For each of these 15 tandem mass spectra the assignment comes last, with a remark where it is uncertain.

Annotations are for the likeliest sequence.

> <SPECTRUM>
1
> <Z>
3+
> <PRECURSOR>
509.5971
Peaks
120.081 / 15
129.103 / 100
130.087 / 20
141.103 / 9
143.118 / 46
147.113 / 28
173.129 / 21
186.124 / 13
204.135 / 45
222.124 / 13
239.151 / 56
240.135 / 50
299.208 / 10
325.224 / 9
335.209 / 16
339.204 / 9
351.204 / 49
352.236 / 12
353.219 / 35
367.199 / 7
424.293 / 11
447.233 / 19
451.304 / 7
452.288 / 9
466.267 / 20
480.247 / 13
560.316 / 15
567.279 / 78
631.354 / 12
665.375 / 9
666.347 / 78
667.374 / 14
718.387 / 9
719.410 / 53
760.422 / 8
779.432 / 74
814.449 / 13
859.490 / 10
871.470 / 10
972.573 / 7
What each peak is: none
First choice: no confident match

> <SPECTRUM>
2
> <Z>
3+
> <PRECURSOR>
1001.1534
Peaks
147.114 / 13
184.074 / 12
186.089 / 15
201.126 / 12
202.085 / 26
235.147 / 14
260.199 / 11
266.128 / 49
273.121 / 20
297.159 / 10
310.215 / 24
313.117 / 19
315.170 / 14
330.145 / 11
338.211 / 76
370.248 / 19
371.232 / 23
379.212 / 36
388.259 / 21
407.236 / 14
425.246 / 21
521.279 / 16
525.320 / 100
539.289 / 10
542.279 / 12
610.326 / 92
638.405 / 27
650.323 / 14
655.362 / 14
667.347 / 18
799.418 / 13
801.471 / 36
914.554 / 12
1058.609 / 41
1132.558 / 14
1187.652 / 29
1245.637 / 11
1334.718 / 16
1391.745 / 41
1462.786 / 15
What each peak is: none
First choice: not identified

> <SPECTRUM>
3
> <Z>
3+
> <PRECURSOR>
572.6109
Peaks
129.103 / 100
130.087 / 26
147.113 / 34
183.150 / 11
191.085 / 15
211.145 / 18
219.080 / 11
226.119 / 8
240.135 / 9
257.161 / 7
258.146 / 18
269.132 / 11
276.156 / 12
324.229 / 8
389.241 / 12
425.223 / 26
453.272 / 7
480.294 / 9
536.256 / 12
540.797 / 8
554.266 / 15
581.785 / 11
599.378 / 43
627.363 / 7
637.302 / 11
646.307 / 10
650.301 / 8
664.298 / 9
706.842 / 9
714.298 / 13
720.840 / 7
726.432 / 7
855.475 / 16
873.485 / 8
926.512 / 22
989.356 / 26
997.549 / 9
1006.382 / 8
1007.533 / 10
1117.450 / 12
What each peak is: none
First choice: not identified

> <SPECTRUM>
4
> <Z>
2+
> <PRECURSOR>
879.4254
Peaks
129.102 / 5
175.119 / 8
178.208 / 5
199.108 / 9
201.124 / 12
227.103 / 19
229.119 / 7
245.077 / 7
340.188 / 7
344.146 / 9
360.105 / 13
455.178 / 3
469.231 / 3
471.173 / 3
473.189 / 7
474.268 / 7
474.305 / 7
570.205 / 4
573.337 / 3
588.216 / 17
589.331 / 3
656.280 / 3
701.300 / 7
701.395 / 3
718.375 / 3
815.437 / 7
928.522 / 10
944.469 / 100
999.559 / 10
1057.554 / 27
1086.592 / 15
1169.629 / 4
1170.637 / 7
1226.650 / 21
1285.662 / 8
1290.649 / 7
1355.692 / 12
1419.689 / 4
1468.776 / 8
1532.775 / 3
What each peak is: none
First choice: none found

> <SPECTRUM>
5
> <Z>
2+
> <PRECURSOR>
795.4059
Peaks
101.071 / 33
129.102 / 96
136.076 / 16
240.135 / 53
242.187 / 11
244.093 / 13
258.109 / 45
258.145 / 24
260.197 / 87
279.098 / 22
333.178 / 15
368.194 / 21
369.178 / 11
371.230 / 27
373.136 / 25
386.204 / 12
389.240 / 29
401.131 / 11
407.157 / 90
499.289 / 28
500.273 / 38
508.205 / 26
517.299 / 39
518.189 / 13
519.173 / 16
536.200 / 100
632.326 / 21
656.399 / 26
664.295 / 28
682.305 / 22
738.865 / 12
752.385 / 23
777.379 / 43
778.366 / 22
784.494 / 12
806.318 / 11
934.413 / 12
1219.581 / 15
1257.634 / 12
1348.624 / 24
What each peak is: none
First choice: not identified

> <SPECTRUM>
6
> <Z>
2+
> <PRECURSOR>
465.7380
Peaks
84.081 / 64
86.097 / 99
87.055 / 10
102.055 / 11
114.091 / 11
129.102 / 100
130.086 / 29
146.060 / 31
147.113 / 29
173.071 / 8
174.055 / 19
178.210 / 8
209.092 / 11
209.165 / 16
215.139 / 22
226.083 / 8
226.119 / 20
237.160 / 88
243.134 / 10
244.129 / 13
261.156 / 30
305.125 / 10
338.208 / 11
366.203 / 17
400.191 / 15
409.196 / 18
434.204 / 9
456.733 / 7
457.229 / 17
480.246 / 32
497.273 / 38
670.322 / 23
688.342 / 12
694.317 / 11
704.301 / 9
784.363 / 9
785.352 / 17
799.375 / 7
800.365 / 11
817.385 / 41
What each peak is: 129.102 [y1-H2O]; 86.097 [imm(L/I)]; 84.081 [imm(K-NH3)]; 817.385 [y6]; 261.156 [y2]; 130.086 [y1-NH3]; 147.113 [y1]; 670.322 [b5]; 409.196 [y6(2+)]; 457.229 [p-NH3(2+)]; 209.165 [b2-H2O]; 400.191 [y6-H2O(2+)]; 244.129 [y2-NH3]; 800.365 [y6-NH3]; 87.055 [imm(N)]; 704.301 [y5]; 784.363 [b6]; 799.375 [y6-H2O]; 456.733 [p-H2O(2+)]
First choice: IIISY[+79.9663]NK
ID confidence: probable
Other candidates: IIIS[+79.9663]YNK, outside chance
The fragments leave the site open.
Chemical formula: C40H68N9O14P | Theoretical neutral mass: 929.4623 Da | Explained intensity: 58% | Stretches of unproven order: I3-Y5

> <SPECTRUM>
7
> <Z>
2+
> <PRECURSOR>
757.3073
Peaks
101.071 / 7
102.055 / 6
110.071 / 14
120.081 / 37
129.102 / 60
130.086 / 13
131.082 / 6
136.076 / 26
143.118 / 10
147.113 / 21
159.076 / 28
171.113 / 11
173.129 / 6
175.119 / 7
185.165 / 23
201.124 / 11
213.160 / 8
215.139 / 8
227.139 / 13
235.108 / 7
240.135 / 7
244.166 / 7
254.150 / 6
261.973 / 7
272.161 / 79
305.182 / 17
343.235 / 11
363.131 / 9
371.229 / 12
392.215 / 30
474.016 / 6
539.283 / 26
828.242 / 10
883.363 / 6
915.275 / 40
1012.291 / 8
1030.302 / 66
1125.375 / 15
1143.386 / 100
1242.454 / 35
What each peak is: none
First choice: no confident match

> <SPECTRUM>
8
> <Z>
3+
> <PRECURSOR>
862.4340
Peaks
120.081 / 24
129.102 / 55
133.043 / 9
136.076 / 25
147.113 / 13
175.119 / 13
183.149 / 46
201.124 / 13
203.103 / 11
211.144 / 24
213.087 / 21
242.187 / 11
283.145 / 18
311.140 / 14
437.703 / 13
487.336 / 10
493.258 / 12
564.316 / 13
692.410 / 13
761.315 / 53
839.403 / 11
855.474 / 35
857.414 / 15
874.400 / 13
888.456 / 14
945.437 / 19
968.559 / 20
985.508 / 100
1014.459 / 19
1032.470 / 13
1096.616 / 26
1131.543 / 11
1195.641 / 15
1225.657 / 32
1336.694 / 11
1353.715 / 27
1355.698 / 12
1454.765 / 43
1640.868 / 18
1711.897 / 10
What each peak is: none
First choice: none found

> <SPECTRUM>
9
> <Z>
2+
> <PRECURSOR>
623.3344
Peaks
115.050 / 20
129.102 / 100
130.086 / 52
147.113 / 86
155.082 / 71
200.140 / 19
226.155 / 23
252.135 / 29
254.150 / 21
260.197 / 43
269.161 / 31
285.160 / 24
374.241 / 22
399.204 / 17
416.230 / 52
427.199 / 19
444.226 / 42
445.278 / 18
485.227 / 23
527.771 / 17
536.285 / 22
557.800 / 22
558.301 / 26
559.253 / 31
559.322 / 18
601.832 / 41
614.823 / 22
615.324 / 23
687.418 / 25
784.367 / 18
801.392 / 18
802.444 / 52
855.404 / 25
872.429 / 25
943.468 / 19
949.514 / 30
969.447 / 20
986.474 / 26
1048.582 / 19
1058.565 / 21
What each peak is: none
First choice: none found

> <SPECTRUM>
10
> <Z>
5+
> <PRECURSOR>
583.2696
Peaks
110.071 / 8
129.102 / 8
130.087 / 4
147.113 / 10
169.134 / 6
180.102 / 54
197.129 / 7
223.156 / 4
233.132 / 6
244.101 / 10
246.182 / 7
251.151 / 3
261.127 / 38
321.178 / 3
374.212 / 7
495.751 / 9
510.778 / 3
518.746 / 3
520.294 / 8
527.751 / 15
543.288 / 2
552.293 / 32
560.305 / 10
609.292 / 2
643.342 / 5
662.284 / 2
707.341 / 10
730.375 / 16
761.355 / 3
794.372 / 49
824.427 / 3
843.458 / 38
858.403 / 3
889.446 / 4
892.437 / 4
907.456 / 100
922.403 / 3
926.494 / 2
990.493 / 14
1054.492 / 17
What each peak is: none
First choice: none found

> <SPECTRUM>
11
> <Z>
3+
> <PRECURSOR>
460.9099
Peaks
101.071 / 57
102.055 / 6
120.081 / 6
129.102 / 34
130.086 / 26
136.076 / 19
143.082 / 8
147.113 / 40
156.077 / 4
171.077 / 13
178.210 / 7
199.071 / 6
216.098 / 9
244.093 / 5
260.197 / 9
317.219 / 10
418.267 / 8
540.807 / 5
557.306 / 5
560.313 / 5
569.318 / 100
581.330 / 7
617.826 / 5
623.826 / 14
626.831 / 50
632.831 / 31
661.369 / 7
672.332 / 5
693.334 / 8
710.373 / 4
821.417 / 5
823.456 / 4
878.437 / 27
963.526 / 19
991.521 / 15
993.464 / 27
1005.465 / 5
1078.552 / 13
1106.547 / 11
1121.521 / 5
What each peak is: 101.071 [imm(Q)]; 147.113 [y1]; 129.102 [y1-H2O]; 993.464 [b8]; 130.086 [y1-NH3]; 1078.552 [y9-NH3]; 260.197 [y2]; 581.330 [b5-H3PO4]; 1121.521 [b9]
First choice: [+42.0106]-KN[+0.9840]S[+79.9663]ILISNQIK
ID confidence: uncertain
Other candidates: [+42.0106]-KNSILIS[+79.9663]N[+0.9840]QIK, uncertain
The fragments leave the site open.

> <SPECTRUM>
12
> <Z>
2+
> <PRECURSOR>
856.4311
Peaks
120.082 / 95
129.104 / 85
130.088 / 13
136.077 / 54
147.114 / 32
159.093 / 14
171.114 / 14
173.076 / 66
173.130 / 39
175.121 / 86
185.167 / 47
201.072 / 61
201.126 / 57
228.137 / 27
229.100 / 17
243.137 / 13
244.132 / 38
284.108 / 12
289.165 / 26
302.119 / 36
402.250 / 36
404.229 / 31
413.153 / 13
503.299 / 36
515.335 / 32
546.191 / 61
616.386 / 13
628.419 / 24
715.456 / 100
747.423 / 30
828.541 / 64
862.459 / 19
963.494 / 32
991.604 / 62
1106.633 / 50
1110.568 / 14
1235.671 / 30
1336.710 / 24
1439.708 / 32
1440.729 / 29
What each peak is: none
First choice: none found

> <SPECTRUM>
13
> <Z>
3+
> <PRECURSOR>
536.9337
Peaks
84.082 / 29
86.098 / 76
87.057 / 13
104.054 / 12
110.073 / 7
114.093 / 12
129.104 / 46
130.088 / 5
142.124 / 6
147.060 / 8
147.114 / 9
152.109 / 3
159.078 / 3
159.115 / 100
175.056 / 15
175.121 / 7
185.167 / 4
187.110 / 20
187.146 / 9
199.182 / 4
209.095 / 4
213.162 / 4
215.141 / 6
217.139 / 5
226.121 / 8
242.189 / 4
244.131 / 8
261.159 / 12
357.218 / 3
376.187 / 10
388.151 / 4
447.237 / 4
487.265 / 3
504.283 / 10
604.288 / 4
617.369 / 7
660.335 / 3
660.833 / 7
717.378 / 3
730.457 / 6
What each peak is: none
First choice: none found

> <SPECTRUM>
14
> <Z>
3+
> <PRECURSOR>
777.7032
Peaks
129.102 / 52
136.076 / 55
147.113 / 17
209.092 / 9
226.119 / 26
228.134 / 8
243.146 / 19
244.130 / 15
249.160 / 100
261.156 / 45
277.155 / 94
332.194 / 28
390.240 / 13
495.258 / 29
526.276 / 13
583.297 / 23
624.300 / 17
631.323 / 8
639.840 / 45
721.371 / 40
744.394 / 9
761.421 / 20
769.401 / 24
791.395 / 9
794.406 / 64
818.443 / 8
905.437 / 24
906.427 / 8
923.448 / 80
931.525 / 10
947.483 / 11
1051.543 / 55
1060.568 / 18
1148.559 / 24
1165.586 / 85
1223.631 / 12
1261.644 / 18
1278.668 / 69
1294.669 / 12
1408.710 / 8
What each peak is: 249.160 [internal-LY-CO]; 277.155 [internal-LY]; 1165.586 [y10]; 923.448 [y8]; 1278.668 [y11]; 794.406 [y7]; 1051.543 [y9]; 136.076 [imm(Y)]; 129.102 [y1-H2O]; 639.840 [y11(2+)]; 261.156 [y2]; 721.371 [y12(2+)]; 495.258 [y4]; 332.194 [y3]; 769.401 [y13-NH3(2+)]; 905.437 [y8-H2O]; 1148.559 [y10-NH3]; 583.297 [y10(2+)]; 243.146 [y2-H2O]; 1261.644 [y11-NH3]; 624.300 [y5]; 147.113 [y1]; 244.130 [y2-NH3]; 390.240 [internal-LYL]; 526.276 [y9(2+)]; 906.427 [y8-NH3]; 228.134 [internal-LN]; 631.323 [y11-NH3(2+)]
First choice: S[+79.9663]GT[+79.9663]EIKLYLNKEGLEYANK selected as M+1
ID confidence: probable
Chemical formula: C97H158N24O38P2 | Theoretical neutral mass: 2329.0644 Da | Explained intensity: 88% | Stretches of unproven order: S1-L7, G13-L14

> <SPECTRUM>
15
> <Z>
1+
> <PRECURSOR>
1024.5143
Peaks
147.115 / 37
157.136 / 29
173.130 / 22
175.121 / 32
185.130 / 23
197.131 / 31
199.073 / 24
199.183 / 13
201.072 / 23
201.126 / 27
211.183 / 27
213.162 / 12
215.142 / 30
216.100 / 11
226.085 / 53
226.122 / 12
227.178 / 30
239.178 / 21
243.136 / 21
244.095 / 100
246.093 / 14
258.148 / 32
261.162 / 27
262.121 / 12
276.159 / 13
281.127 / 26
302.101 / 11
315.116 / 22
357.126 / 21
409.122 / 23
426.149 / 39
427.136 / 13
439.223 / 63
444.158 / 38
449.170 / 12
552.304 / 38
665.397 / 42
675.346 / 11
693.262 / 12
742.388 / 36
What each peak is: none
First choice: no confident match

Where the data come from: The sample was sourced from Borreliella burgdorferi.